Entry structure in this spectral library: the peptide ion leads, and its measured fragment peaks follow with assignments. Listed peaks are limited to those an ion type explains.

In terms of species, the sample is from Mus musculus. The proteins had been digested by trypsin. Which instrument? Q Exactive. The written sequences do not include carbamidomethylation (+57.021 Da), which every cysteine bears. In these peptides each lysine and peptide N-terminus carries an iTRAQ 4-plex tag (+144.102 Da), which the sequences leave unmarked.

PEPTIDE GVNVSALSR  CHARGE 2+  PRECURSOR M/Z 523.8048
145.108 438 whole tag
158.092 224 y1-NH3
174.134 238 a1
175.119 999 y1
202.130 679 b1
214.119 114 int VN
245.124 314 y2-NH3
262.151 85 y2
273.204 377 a2
301.199 359 b2
358.206 97 y3-NH3
387.247 120 a3
415.242 897 b3
486.316 161 a4
514.311 340 b4
514.801 141 parent-H2O++
515.293 219 parent-NH3++
533.304 587 y5
583.332 190 b5-H2O
601.344 174 b5
632.370 366 y6
654.369 257 b6-H2O
672.380 293 b6
729.390 122 y7-NH3
746.416 785 y7
845.484 428 y8
Confidence in the match: 99%

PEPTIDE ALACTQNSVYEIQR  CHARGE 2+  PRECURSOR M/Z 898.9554
136.076 140 Imm-Y
145.108 434 whole tag
158.092 62 y1-NH3
175.119 525 y1
188.150 479 a1
216.146 999 b1
243.108 56 int QN
286.150 142 y2-NH3
293.112 205 int YE
301.235 243 a2
303.177 139 y2
329.230 771 b2
345.161 50 int LAC
372.273 155 a3
399.234 61 y3-NH3
400.267 660 b3
416.260 308 y3
532.305 177 a4
545.304 101 y4
560.298 121 b4
643.336 86 b5-H2O
691.340 56 y5-NH3
708.367 208 y5
789.409 63 b6
807.437 132 y6
894.470 180 y7
903.446 83 b7
972.473 55 b8-H2O
990.479 49 b8
991.478 95 y8-NH3
1008.507 289 y8
1119.544 132 y9-NH3
1136.573 207 y9
1237.615 276 y10
1397.641 211 y11
1468.678 203 y12
1581.765 142 y13
Confidence in the match: 99%

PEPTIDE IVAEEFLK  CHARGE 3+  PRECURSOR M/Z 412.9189
102.055 184 Imm-E
120.081 999 Imm-F
145.108 230 whole tag
230.198 103 a1
258.193 270 b1
291.215 980 y1
357.261 221 b2
400.304 40 a3
404.299 571 y2
428.299 369 b3
529.346 42 a4
551.368 113 y3
557.341 264 b4
668.372 26 b5-H2O
686.385 125 b5
Confidence in the match: 99%

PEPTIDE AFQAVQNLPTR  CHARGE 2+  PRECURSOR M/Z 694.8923
120.081 152 Imm-F
145.108 920 whole tag
158.092 97 y1-NH3
175.119 683 y1
188.149 239 a1
199.107 84 int PT
216.146 452 b1
228.134 101 int VQ
243.108 103 int QN
325.187 204 int NLP
335.219 113 a2
347.170 135 int FQA
356.192 633 y3-NH3
363.214 278 b2
373.219 430 y3
463.279 208 a3
486.302 178 y4
491.273 662 b3
562.311 662 b4
583.321 99 y5-NH3
600.345 212 y5
661.378 249 b5
686.380 172 parent-NH3++
728.406 361 y6
789.434 106 b6
827.473 521 y7
898.510 999 y8
903.489 138 b7
1008.561 83 y9-H2O
1009.545 241 y9-NH3
1026.570 612 y9
1173.638 980 y10
Confidence in the match: 99%

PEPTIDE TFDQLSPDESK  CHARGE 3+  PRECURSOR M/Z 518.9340
101.071 25 Imm-Q
102.055 19 Imm-E
145.108 104 whole tag
157.097 44 int SP-CO
185.092 104 int SP
201.123 28 int LS
213.087 172 int PD
218.161 45 a1
246.156 104 b1
291.215 353 y1
300.119 33 int SPD
342.129 52 int PDE
351.182 37 y5-H2O++
360.188 302 y5++
360.237 20 y2-H2O
378.247 470 y2
393.225 87 b2
489.280 208 y3-H2O
507.290 418 y3
508.253 805 b3
524.276 19 y8++
604.307 45 y4-H2O
608.319 118 a4
618.300 37 b4-H2O
619.285 22 b4-NH3
622.317 511 y4
636.311 999 b4
701.359 45 y5-H2O
719.369 656 y5
721.401 58 a5
749.395 174 b5
806.404 88 y6
808.430 18 a6
818.417 68 b6-H2O
836.425 36 b6
Confidence in the match: 99%

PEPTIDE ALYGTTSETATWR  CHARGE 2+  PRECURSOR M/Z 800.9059
136.076 107 Imm-Y
145.109 450 whole tag
158.092 71 y1-NH3
159.091 66 Imm-W
175.119 388 y1
188.151 366 a1
216.146 999 b1
301.235 102 a2
329.231 257 b2
344.171 64 y2-NH3
464.299 101 a3
492.293 65 b3
533.281 56 y4
549.316 64 b4
632.350 43 b5-H2O
634.334 94 y5
763.375 42 y6
850.405 105 y7
951.458 102 y8
1052.501 68 y9
1091.511 50 y10-H2O
1109.521 308 y10
1272.586 238 y11
1385.668 96 y12
Confidence in the match: 99%